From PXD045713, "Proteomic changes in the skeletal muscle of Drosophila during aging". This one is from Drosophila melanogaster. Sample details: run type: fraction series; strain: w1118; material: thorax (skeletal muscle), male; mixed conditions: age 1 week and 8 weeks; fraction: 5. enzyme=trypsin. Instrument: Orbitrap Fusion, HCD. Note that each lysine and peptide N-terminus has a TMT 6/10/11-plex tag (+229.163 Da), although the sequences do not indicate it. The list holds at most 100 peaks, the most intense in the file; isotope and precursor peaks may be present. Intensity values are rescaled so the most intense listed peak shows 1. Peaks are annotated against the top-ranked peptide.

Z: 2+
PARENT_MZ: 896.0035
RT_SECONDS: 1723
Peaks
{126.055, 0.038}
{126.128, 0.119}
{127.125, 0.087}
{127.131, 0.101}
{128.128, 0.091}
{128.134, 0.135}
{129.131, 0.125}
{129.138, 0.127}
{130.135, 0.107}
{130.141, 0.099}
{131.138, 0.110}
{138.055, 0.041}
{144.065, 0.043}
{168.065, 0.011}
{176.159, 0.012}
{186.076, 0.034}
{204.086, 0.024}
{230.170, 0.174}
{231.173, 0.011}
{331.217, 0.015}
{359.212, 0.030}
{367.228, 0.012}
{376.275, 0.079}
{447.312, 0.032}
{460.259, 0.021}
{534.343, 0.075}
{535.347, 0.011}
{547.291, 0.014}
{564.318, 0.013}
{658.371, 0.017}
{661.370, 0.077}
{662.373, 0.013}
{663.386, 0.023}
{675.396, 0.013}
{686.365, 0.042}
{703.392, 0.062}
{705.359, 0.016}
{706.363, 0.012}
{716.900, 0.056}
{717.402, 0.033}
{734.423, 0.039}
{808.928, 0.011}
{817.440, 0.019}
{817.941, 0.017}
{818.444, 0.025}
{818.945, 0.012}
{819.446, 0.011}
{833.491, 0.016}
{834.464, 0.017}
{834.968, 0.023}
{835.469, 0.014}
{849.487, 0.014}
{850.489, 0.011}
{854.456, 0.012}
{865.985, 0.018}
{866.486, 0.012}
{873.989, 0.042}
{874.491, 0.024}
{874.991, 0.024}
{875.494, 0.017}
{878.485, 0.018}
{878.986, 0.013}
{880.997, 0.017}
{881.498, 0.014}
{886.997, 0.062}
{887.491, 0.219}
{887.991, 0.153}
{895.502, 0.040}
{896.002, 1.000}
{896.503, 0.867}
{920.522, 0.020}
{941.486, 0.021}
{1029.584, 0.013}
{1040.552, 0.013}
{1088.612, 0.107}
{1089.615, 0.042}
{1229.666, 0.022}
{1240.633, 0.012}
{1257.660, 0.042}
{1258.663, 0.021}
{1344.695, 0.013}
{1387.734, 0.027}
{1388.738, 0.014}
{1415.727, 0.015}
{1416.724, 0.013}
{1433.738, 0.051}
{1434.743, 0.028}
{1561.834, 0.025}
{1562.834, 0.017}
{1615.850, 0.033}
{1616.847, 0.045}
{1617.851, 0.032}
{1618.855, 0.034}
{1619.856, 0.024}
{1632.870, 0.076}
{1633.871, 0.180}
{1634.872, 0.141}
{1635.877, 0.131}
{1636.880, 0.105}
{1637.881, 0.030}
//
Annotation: y1 376.28; y2 447.31; y3 534.34; y4 663.39; y5 734.42; y6 833.49; y7 920.52; y9 1088.61; y12^2 716.90; b1 359.21; b2 460.26; b3 547.29; b4 703.39; b10 1257.66; b11 1344.70; b12 1415.73; b4-NH3 686.37; b6-NH3 854.46; b7-NH3 941.49; b8-NH3 1040.55; b10-NH3 1240.63; a1 331.22; a4 675.40; a10 1229.67; a12 1387.73; precursor-H2O^2 887.00; precursor-NH3^2 887.49; precursor^2 896.00; tag ion 230.17; tag reporter 126.13; tag reporter 127.13; tag reporter 127.13; tag reporter 128.13; tag reporter 128.13; tag reporter 129.13; tag reporter 129.14; tag reporter 130.14; tag reporter 130.14; tag reporter 131.14; tag ion M+1 231.17; y3 M+1 535.35; y12^2 M+1 717.40; precursor-NH3^2 M+1 887.99; precursor^2 M+1 896.50; y9 M+1 1089.62; b10 M+1 1258.66; a12 M+1 1388.74; b12 M+1 1416.72
Best hit: ETSRPASVAESAK (prob. 99%)
Modifications: only the fixed ones
Formula: C70[13C]8H133N19[15N]2O26
Calculated monoisotopic mass: 1789.9940 Da
Backbone bonds with an ion: 11 of 12
Protein: Microtubule-associated protein futsch (futsch, Q9W596)
Measured neutral mass: 1789.992 Da
Residues whose order the peaks leave open: P5-A6